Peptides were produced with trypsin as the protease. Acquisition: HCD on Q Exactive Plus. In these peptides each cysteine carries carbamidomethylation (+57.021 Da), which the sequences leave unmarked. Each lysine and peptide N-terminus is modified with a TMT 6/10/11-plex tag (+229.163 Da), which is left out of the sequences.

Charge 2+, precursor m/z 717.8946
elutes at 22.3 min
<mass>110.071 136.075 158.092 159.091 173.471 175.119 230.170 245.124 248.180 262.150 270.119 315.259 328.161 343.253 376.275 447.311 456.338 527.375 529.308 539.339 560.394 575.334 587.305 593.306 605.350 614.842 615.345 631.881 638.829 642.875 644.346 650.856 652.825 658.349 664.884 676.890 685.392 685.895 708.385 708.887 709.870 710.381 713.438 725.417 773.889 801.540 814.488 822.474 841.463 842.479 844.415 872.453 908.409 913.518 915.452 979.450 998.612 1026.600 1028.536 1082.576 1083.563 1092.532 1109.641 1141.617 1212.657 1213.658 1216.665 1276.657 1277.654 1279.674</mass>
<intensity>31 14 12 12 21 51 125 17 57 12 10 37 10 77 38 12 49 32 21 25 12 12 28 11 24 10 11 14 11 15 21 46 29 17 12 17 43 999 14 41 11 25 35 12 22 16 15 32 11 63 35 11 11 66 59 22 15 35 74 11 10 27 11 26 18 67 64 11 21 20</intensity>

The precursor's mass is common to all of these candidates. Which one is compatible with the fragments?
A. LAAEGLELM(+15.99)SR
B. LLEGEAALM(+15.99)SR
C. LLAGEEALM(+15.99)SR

C, namely LLAGEEALM(+15.99)SR. Series b and y, matched ions: 6 for A, 10 for B and 13 for C.

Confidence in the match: firm
Peaks accounted for:
y1: 175.119
y2: 262.150
y5: 593.306
y8: 908.409
y9: 979.450
y10: 1092.532
b1: 343.253
b2: 456.338
b3: 527.375
b5: 713.438
b6: 842.479
b7: 913.518
b8: 1026.600
y1-NH3: 158.092
y2-NH3: 245.124
y5-CH4SO: 529.308
y6-CH4SO: 658.349
y8-CH4SO: 844.415
y9-CH4SO: 915.452
y10-CH4SO: 1028.536
b9-CH4SO: 1109.641
a1: 315.259
a6: 814.488
a8: 998.612
precursor-CH4SO 2+: 685.895
precursor-H2O 2+: 708.887
cleaved tag: 230.170